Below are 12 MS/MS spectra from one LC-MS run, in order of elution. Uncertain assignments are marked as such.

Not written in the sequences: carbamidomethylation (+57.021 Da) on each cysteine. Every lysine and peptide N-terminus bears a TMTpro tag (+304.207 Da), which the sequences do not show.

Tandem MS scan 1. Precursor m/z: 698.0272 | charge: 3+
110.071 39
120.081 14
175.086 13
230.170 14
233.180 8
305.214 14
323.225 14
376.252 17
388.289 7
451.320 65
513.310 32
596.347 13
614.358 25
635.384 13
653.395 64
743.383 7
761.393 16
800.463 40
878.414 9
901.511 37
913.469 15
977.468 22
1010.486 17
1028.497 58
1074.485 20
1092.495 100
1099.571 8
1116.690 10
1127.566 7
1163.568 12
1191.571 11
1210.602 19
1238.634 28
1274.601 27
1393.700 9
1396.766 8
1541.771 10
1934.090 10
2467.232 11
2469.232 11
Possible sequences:
  AHTM(ox)TDDVTFW(ox)K (prob. 0.90)
Chemical formula: C81[13C]14H144N18[15N]4O28S
Theoretical neutral mass: 2091.0592 Da
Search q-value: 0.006
Fragment matches: 451.320 = y1, 653.395 = y2, 800.463 = y3, 901.511 = y4, 376.252 = b1, 513.310 = b2, 614.358 = b3, 761.393 = b4, 977.468 = b6, 1092.495 = b7, 1191.571 = b8, 635.384 = y2-H2O, 596.347 = b3-H2O, 743.383 = b4-H2O, 913.469 = b6-CH4SO, 1028.497 = b7-CH4SO, 1074.485 = b7-H2O, 1127.566 = b8-CH4SO, 1274.601 = b9-H2O, 1163.568 = a8, 110.071 = H immonium, 120.081 = F immonium, 305.214 = intact tag

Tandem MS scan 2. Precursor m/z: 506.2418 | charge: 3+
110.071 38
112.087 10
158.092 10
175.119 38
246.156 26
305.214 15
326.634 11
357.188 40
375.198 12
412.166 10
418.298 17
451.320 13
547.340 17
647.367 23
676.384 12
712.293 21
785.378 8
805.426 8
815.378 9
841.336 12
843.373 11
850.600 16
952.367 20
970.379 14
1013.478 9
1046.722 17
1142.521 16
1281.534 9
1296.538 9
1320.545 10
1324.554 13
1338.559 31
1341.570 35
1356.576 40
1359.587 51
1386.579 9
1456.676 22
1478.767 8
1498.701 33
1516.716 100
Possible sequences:
  IEEELGEEAR plus a calcium ion in place of two protons (+37.947 Da), site not determined (prob. 0.90)
Fragment matches: 175.119 = y1, 246.156 = y2, 375.198 = y3, 841.336 = y7, 970.379 = y8, 418.298 = b1, 547.340 = b2, 676.384 = b3, 843.373 = b4, 1013.478 = b6, 1142.521 = b7, 158.092 = y1-NH3, 357.188 = y3-H2O, 412.166 = y7-H2O²⁺, 952.367 = y8-H2O, 815.378 = a4, 1516.716 = p, 112.087 = R-NH3 immonium, 305.214 = intact tag

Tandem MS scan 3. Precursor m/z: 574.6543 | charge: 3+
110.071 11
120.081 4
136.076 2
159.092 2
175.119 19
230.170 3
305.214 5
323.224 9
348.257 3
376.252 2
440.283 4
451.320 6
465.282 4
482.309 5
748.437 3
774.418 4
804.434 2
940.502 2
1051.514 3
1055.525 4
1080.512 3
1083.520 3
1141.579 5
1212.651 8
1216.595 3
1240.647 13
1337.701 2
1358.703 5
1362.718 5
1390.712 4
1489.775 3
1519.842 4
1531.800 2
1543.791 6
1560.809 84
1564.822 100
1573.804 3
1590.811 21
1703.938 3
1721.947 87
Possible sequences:
  AIASAAEGGSVPPIR with a sodium ion in place of a proton (+21.982 Da); the site is not settled (prob. 0.40)
Fragment matches: 175.119 = y1, 482.309 = y4, 376.252 = b1, 940.502 = b7, 1141.579 = b10, 1240.647 = b11, 1337.701 = b12, 465.282 = y4-NH3, 1216.595 = y13-NH3, 348.257 = a1, 1212.651 = a11, 1721.947 = p, 305.214 = intact tag

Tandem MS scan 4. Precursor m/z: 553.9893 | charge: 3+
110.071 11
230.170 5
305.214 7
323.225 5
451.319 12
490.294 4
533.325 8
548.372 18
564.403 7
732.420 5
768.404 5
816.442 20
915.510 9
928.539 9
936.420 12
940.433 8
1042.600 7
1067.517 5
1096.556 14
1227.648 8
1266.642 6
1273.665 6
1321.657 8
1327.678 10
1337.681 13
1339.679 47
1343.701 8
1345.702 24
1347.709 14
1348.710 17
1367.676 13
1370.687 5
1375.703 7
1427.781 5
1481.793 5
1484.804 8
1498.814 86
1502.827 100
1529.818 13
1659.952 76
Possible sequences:
  QAVEGLGDLK + a sodium ion in place of a proton (+21.982 Da) (site open) (prob. 0.30)
Fragment matches: 451.319 = y1, 564.403 = y2, 928.539 = y6, 732.420 = b4, 1096.556 = b8, 1659.952 = p, 305.214 = intact tag

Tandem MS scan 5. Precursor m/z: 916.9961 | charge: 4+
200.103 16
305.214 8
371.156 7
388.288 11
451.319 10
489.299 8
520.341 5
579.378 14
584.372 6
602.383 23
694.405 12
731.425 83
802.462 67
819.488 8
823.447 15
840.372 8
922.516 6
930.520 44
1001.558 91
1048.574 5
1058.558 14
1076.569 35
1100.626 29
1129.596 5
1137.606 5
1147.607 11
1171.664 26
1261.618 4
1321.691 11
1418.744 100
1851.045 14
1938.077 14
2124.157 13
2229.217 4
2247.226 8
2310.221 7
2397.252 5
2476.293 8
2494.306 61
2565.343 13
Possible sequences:
  PSLEAQAVAPSGEWSKPPSGSAVEDQK (prob. 0.99)
Chemical formula: C143[13C]21H261N35[15N]6O52
Theoretical neutral mass: 3663.9566 Da
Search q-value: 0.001
Fragment matches: 451.319 = y1, 579.378 = y2, 694.405 = y3, 823.447 = y4, 922.516 = y5, 1137.606 = y8, 1321.691 = y10, 1418.744 = y11, 1851.045 = y12, 1938.077 = y13, 2124.157 = y14, 2310.221 = y16, 2397.252 = y17, 2494.306 = y18, 2565.343 = y19, 489.299 = b2, 602.383 = b3, 731.425 = b4, 802.462 = b5, 930.520 = b6, 1001.558 = b7, 1100.626 = b8, 1171.664 = b9, 2247.226 = b16, 2476.293 = y18-H2O, 584.372 = b3-H2O, 2229.217 = b16-H2O, 200.103 = int. AQ, 371.156 = int. PSGE, 520.341 = int. SK, 305.214 = intact tag

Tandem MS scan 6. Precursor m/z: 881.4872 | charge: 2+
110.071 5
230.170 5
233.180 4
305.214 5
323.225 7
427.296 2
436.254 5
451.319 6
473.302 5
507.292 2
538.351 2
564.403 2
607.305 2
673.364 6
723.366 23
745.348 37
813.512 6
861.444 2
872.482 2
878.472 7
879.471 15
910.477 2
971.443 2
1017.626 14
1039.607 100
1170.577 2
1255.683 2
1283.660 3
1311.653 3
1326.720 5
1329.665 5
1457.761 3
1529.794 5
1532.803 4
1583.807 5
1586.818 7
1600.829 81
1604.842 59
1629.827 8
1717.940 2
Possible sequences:
  MATDPENIIK plus a sodium ion in place of a proton (+21.982 Da), site not determined (prob. 0.90)
Fragment matches: 451.319 = y1, 564.403 = y2, 1039.607 = y6, 1255.683 = y8, 1326.720 = y9, 436.254 = b1, 507.292 = b2, 723.366 = b4, 971.443 = b6, 1311.653 = b9, 1283.660 = a9, 872.482 = p-H2O²⁺, 305.214 = intact tag

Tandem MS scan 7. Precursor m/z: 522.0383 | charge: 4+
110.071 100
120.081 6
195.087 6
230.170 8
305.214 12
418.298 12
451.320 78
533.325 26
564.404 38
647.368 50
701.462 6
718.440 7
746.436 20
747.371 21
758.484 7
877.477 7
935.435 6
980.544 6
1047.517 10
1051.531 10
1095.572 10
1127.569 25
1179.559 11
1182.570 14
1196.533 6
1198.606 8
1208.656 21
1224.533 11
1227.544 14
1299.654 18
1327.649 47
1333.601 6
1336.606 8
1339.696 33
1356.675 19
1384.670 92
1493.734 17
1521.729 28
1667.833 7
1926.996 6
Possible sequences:
  LDNVMLDAEGHIK with a sodium ion in place of a proton (+21.982 Da) (unlocalised) (prob. 0.90)
Fragment matches: 451.320 = y1, 564.404 = y2, 701.462 = y3, 758.484 = y4, 1095.572 = y7, 1208.656 = y8, 1339.696 = y9, 1667.833 = y12, 418.298 = b1, 533.325 = b2, 647.368 = b3, 746.436 = b4, 877.477 = b5, 1127.569 = b7, 1198.606 = b8, 1327.649 = b9, 1384.670 = b10, 1521.729 = b11, 718.440 = a4, 1299.654 = a9, 1356.675 = a10, 1493.734 = a11, 195.087 = int. GH, 110.071 = H immonium, 305.214 = intact tag

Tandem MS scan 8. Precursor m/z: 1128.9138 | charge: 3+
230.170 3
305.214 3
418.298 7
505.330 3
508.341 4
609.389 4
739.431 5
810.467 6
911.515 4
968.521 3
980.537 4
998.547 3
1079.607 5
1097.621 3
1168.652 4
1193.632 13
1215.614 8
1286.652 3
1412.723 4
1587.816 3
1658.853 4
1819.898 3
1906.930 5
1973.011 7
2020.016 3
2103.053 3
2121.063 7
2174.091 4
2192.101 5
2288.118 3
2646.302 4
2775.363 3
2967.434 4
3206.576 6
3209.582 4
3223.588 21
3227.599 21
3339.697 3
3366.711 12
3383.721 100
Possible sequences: no confident match

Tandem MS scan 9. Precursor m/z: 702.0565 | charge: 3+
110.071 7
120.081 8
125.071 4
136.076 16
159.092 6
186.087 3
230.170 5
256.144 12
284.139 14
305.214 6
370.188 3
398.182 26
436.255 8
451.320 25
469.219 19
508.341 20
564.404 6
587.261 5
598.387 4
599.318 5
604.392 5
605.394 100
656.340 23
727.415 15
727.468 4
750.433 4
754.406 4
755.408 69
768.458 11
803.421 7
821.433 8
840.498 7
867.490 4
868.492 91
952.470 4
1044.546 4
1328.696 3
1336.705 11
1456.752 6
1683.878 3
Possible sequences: no reliable match

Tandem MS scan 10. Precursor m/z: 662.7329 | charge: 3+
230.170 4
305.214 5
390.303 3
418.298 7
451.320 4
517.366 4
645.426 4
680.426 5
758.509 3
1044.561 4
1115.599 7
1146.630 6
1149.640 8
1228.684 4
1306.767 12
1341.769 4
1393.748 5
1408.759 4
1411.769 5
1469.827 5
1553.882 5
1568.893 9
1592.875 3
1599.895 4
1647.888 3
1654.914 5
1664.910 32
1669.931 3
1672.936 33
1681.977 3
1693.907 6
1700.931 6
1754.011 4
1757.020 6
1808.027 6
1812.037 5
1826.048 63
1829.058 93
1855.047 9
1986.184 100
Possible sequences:
  IVQLLAGVADQTK plus a sodium ion in place of a proton (+21.982 Da), site not determined (prob. 0.90)
Fragment matches: 451.320 = y1, 680.426 = y3, 1044.561 = y7, 1115.599 = y8, 1228.684 = y9, 1341.769 = y10, 1469.827 = y11, 1568.893 = y12, 418.298 = b1, 517.366 = b2, 645.426 = b3, 758.509 = b4, 1306.767 = b10, 390.303 = a1, 1986.184 = p, 305.214 = intact tag

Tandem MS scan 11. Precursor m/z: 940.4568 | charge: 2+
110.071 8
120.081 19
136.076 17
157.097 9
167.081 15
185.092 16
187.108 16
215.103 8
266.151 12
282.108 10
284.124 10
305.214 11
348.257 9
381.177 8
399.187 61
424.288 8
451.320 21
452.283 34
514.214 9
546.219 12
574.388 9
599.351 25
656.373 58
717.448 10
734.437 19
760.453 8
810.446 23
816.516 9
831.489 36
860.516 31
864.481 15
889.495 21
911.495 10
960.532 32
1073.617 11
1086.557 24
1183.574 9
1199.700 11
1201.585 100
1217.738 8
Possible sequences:
  FFGPGEFDPSVDVY (prob. 0.75)
Fragment matches: 452.283 = b1, 599.351 = b2, 656.373 = b3, 810.446 = b5, 1086.557 = b7, 1201.585 = b8, 1183.574 = b8-H2O, 424.288 = a1, 157.097 = int. PS-CO, 167.081 = int. PS-H2O, 185.092 = int. PS, 187.108 = int. SV, 215.103 = int. VD, 284.124 = int. PGE, 399.187 = int. DPSV, 546.219 = int. PGEFD, 120.081 = F immonium, 136.076 = Y immonium, 305.214 = intact tag

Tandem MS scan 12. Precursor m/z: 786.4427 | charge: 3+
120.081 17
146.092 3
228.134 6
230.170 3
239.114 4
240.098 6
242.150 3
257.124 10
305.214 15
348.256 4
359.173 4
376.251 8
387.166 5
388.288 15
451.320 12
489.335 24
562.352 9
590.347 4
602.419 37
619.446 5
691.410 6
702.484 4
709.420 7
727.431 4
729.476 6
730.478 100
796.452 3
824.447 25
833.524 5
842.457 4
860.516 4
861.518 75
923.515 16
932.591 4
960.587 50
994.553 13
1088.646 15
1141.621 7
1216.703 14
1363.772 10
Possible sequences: no peptide assigned

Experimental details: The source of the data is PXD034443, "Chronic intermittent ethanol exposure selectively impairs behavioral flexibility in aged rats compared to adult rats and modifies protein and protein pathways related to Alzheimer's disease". Source species: Rattus norvegicus. Conditions of this sample: material: hippocampus; time: aged (70 weeks old at start); tmt mix: ethanol gavage and water gavage rats; fraction: 24. Proteins were subjected to digestion with trypsin. Instrument | Q Exactive HF.